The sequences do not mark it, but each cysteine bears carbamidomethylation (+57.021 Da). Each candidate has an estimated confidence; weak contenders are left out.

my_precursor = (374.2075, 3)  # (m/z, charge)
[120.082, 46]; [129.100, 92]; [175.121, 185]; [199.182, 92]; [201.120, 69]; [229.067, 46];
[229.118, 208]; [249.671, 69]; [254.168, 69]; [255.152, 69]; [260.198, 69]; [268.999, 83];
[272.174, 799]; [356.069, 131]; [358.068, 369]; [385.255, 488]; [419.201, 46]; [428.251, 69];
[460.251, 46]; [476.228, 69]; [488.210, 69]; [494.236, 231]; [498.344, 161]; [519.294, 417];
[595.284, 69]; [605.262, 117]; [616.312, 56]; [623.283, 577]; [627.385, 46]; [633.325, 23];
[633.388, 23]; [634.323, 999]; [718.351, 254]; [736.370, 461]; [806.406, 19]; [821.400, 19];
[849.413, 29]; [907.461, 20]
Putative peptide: EHLGGEIIPR (prob. 0.99)
PTMs: none
Elemental formula: C49H81N15O15
Backbone bonds with an ion: 5 of 9
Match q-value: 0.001
Protein's organism: Cicer arietinum
Neutral mass: 1119.601 Da
What each peak is:
175.121	y1
249.671	y4^2
255.152	y2-17
272.174	y2
385.255	y3
419.201	b4-18
476.228	b5-18
494.236	b5
498.344	y4
595.284	a6
605.262	b6-18
623.283	b6
627.385	y5
718.351	b7-18
736.370	b7

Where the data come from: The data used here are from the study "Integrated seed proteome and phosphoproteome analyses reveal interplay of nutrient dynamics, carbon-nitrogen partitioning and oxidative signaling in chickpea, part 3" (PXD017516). The sample material stems from Cicer arietinum. Proteolysis: trypsin. The mass spectrometer used for acquisition was TripleTOF 6600.